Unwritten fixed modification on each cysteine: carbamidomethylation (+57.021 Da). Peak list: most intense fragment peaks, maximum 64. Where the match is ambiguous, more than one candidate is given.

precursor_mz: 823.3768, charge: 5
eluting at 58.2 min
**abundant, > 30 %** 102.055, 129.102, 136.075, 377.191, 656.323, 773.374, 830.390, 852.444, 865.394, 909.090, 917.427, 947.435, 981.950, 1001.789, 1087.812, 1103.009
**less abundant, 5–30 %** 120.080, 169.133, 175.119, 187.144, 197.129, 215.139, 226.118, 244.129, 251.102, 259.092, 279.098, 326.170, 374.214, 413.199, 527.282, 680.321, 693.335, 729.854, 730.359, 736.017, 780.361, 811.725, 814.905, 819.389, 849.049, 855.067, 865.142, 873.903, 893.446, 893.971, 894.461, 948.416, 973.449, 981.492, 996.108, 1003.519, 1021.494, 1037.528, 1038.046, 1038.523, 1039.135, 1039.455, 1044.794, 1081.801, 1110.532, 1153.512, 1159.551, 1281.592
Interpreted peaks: {"102.055": "E immonium", "120.080": "F immonium", "136.075": "Y immonium", "169.133": "int PV-CO", "197.129": "int PV", "226.118": "b2-H2O", "244.129": "b2", "251.102": "int YD-CO", "259.092": "int EE", "279.098": "int YD", "326.170": "int VEP", "377.191": "b7++", "413.199": "int PSVE", "527.282": "b5", "656.323": "b6", "773.374": "y21+++", "811.725": "y22+++", "852.444": "b8", "893.446": "y8", "909.090": "y24+++", "947.435": "y25+++", "981.492": "b9", "1001.789": "y26+++", "1044.794": "y27+++", "1087.812": "y28+++", "1110.532": "b10", "1281.592": "y23++"}
Proposed peptide: DKPSVEPVEEYDYEDLKESSNSVSN(deam)HQLSGFDQARL
Conf.: 35%
Competing matches: DKPSVEPVEEYDYEDLKESSN(deam)SVSNHQLSGFDQARL - 30%; DKPSVEPVEEYDYEDLKESSNSVSNHQ(deam)LSGFDQARL - 20%; none of these - 15%
Organism: Homo sapiens
Observed mass: 4111.848 Da

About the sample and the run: The sample material stems from Homo sapiens. Fragmentation: HCD.